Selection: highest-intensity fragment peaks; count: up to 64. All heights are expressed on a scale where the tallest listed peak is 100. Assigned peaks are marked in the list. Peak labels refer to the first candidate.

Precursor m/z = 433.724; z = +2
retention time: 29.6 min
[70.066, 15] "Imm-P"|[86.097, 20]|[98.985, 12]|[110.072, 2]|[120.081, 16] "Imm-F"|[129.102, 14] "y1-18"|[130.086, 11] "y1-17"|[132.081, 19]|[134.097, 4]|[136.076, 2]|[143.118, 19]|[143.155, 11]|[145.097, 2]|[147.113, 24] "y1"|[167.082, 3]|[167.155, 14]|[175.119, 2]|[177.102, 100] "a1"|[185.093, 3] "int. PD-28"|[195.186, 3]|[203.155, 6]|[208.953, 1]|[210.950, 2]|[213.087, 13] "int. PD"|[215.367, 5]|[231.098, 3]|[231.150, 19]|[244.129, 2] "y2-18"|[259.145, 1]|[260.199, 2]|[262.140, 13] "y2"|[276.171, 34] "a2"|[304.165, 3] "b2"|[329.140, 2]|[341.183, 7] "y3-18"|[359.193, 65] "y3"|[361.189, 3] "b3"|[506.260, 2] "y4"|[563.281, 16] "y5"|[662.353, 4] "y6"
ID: (cam)-FVGFPDK
Est. probability: 0.90
Chemical formula: C42H59N9O11 | Theoretical neutral mass: 865.4334 Da | Cleavages seen: 6 of 6 | From protein: Hyaluronan and proteoglycan link protein 1 (Hapln1, Q9QUP5) | Protein positions: 336-342 | Taxon: Mus musculus | Measured neutral mass: 865.433 Da | Residues whose order the peaks leave open: none

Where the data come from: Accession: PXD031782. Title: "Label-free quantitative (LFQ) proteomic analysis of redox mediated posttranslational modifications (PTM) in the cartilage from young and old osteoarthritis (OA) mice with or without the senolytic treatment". The sample was taken from Mus musculus. Experimental condition: strain: C57BL/6; material: knee joint cartilage; health: osteoarthritis (anterior cruciate ligament transection). Proteolysis was carried out with trypsin. Mass spectrometer: Q Exactive HF.